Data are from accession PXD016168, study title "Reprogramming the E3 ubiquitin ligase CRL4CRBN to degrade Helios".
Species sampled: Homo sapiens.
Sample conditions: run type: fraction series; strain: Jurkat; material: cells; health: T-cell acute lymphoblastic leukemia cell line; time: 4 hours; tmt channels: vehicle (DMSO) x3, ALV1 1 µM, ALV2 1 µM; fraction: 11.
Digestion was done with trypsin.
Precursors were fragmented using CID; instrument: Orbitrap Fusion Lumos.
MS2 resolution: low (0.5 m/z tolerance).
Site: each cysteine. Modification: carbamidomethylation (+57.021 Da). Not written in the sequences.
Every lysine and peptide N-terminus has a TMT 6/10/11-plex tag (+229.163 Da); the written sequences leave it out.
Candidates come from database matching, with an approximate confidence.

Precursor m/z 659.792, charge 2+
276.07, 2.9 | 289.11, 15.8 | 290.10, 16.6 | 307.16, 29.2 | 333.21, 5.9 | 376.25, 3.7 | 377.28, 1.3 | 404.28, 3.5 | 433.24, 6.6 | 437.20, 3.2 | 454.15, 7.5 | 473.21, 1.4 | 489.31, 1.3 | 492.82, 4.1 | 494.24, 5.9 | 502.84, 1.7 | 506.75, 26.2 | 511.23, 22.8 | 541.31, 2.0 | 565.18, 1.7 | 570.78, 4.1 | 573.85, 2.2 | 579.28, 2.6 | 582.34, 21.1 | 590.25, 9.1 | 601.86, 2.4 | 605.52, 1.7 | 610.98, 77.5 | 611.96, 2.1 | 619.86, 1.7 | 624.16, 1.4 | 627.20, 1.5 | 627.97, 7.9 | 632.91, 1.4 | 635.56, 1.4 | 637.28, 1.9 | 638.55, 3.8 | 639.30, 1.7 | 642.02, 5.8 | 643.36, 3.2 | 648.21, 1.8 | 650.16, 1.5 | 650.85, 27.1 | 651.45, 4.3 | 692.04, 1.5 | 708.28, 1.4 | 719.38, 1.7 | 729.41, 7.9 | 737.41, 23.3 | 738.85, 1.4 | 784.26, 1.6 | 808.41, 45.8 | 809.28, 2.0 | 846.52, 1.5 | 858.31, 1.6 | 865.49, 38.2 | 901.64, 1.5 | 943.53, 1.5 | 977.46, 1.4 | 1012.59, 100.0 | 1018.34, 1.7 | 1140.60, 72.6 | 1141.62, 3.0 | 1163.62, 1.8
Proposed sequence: ACEFAGFQC
Confidence: 0.99
Not ruled out: none found
Chemical formula: C54[13C]4H84N13[15N]O17S2; Monoisotopic mass: 1317.5685 Da; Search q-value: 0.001; Organism: Homo sapiens; Measured neutral mass: 1317.569 Da; Peptide ends: one end was not made by the enzyme
Peaks accounted for: 1012.59 b(7) | 1140.60 b(8) | 808.41 b(5) | 865.49 b(6) | 307.16 y(2) | 650.85 precursor-H2O^2 | 737.41 b(4) | 511.23 y(4) | 582.34 y(5) | 290.10 y(2)-NH3 | 289.11 y(2)-H2O | 590.25 b(3) | 729.41 y(6) | 454.15 y(3) | 433.24 a(2) | 494.24 y(4)-NH3 | 437.20 y(3)-NH3 | 1141.62 b(8)+i | 809.28 b(5)+i